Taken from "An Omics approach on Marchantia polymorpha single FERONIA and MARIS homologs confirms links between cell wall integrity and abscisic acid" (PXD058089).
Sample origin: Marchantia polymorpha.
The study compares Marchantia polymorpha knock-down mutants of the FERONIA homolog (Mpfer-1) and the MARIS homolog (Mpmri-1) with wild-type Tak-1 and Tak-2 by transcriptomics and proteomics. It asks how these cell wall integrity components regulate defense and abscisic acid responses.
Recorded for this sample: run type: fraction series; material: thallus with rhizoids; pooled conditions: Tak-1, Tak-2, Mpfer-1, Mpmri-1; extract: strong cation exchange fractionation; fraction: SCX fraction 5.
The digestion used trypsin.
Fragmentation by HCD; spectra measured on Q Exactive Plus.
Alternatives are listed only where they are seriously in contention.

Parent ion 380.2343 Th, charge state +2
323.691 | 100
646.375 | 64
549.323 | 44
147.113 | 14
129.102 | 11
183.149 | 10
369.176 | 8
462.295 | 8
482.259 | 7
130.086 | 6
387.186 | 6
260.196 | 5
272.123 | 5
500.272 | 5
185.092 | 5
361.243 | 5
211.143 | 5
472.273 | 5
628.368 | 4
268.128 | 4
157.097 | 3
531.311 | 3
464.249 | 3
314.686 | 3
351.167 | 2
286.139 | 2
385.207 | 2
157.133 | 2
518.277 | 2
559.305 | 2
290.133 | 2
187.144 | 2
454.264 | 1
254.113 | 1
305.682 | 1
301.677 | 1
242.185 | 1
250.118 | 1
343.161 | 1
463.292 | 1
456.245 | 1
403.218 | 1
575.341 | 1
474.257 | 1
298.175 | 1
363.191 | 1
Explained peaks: y1-H2O+ (129.102) | y1-NH3+ (130.086) | y1+ (147.113) | PS-CO internal (157.097) | a2+ (183.149) | PS internal (185.092) | b2+ (211.143) | y2-H2O+ (242.185) | y2+ (260.196) | PST-H2O internal (268.128) | STT-H2O internal (272.123) | PST internal (286.139) | STT internal (290.133) | b3+ (298.175) | y6-H2O++ (314.686) | y6++ (323.691) | y3+ (361.243) | PSTT internal (387.186) | STTL internal (403.218) | y4+ (462.295) | a5+ (472.273) | b5-H2O+ (482.259) | b5+ (500.272) | y5-H2O+ (531.311) | y5+ (549.323) | y6-H2O+ (628.368) | y6+ (646.375)
Best match: LPSTTLK - near certain, 99%
PTMs: none
Molecular formula: C34H62N8O11
Calculated monoisotopic mass: 758.4538 Da
Explained intensity: 90%
Bonds covered: 6 of 6
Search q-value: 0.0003
Organism: Marchantia polymorpha
Neutral mass: 758.454 Da